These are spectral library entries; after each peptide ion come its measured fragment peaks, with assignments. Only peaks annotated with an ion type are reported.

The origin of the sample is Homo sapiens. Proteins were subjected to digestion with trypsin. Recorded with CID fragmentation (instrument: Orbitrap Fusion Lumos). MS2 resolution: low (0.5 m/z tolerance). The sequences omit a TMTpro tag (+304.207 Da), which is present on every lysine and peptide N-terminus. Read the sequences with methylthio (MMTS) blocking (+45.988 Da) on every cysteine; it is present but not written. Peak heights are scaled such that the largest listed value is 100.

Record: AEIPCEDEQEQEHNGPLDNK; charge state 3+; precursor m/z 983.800
451.38 = 18 y1
505.23 = 20 b2
565.31 = 42 y2
618.38 = 35 b3
680.35 = 20 y3
859.10 = 17 y19^3
921.83 = 21 y13^2
947.54 = 100 y6
948.52 = 27 y6 13C
1061.49 = 36 y7
1062.44 = 26 y7 13C
1108.46 = 13 b7
1166.79 = 42 y17^2
Confidence in the match: confident

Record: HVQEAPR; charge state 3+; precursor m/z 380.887
221.73 = 30 b1^2
335.11 = 51 b3^2
343.21 = 11 y3
350.30 = 34 y6^2
375.16 = 67 parent-H2O^3
426.73 = 100 b5-H2O^2 or b5-NH3^2
442.25 = 64 b1
472.26 = 44 y4
541.37 = 16 b2
600.27 = 25 y5
Confidence in the match: fairly confident

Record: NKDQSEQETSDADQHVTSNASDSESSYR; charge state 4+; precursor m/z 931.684
425.21 = 6 y3
483.88 = 21 b3^2
512.27 = 12 y4
655.82 = 9 b6^2
728.30 = 31 y6
729.22 = 16 y6 13C
770.54 = 15 y14^2
774.97 = 58 b15^3
784.50 = 15 b8^2
807.98 = 59 b16^3
825.60 = 33 y15-H2O^2
834.23 = 9 y15^2
843.21 = 12 y7
918.39 = 10 y17-H2O^2
936.14 = 24 b11^2
971.57 = 14 b12^2
999.68 = 41 b22^3
1001.45 = 21 y9
1002.41 = 7 y9 13C
1071.63 = 6 b24^3
1093.18 = 81 b14^2
1100.82 = 8 b25^3
1115.47 = 17 y10
1116.46 = 12 y10 13C
1184.46 = 11 y11-H2O
1185.30 = 9 y11-H2O 13C
1202.49 = 29 y11
1203.48 = 21 y11 13C
1303.51 = 100 y12
1304.50 = 48 y12 13C
1402.61 = 25 y13
1403.53 = 22 y13 13C
Confidence in the match: confident